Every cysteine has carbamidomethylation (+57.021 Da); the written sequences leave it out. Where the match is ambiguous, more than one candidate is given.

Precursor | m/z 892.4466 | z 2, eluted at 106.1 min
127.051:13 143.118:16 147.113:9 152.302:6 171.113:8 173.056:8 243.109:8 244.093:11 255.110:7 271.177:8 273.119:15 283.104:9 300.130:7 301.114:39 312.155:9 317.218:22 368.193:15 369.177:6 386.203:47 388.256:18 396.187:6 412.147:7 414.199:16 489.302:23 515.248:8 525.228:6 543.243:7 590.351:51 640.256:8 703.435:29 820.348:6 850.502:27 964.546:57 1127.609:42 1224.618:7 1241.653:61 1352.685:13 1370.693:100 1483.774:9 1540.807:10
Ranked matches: {"N[+0.9840]GAGIENYNFITTAGLK": "secure, 98%"}
Modifications: deamidation on N1 | Molecular formula: C79H122N20O27 | Explained intensity: 89% | Cleavages seen: 14 of 16 | Residues whose order the peaks leave open: N1-G2, G15-L16
Peak labels:
127.051 13 none
143.118 16 int. GI-28
147.113 9 y1
152.302 6 none
171.113 8 int. GI
173.056 8 b2
243.109 8 none
244.093 11 b3
255.110 7 none
271.177 8 none
273.119 15 a4
283.104 9 b4-18
300.130 7 none
301.114 39 b4
312.155 9 none
317.218 22 y3
368.193 15 none
369.177 6 none
386.203 47 a5
388.256 18 y4
396.187 6 b5-18
412.147 7 none
414.199 16 b5
489.302 23 y5
515.248 8 a6
525.228 6 b6-18
543.243 7 b6
590.351 51 y6
640.256 8 b7-17
703.435 29 y7
820.348 6 b8
850.502 27 y8
964.546 57 y9
1127.609 42 y10
1224.618 7 y11-17
1241.653 61 y11
1352.685 13 y12-18
1370.693 100 y12
1483.774 9 y13
1540.807 10 y14

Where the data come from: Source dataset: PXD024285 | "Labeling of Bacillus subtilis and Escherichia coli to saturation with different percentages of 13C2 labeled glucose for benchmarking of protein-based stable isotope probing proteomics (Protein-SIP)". Species listed for the study: Escherichia coli and Bacillus subtilis subsp. subtilis 6051-HGW. The peptides result from digestion with trypsin. Fragment spectra were generated by HCD and measured on Q Exactive Plus.